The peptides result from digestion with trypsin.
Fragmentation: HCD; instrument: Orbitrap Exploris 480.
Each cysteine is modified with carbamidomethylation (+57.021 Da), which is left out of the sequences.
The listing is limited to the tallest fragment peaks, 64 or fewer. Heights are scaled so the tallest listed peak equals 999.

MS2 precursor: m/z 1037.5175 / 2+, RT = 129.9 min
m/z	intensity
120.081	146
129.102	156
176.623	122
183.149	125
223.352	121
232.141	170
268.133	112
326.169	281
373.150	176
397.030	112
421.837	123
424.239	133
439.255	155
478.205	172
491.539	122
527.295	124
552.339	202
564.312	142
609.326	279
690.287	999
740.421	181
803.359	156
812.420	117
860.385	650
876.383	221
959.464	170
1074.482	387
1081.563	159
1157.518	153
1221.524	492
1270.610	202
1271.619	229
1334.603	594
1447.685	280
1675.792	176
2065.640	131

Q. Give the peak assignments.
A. y2 (232.141), y4 (478.205), y6 (690.287), y7 (803.359), y8 (860.385), y9 (959.464), y10 (1074.482), y11 (1221.524), y12 (1334.603), y13 (1447.685), y15 (1675.792), b7 (740.421), y11-CH4SO (1157.518), y12-CH4SO (1270.610), b3-H2O (268.133), b6-H2O (609.326), int PID (326.169), int PIDL (439.255), int PIDLL (552.339), y12-CH4SO isotope (1271.619)

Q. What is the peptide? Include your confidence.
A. STPIDLLIM[Oxidation]DVGLPDMDGR
Match probability: 99%
Other contenders: n/a

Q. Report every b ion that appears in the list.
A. b7.

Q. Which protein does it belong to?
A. Two-component response regulator transcriptional regulatory protein (RL4559, Q1MAJ5, Rhizobium johnstonii), residues 46 to 64; the same sequence is also encoded elsewhere (other genes: 1).

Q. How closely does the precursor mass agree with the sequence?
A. Taking 1037.5134 as the calculated m/z, the error equals +4.0 ppm.

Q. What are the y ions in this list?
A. y2, y4, y6, y7, y8, y9, y10, y11, y12, y13 and y15.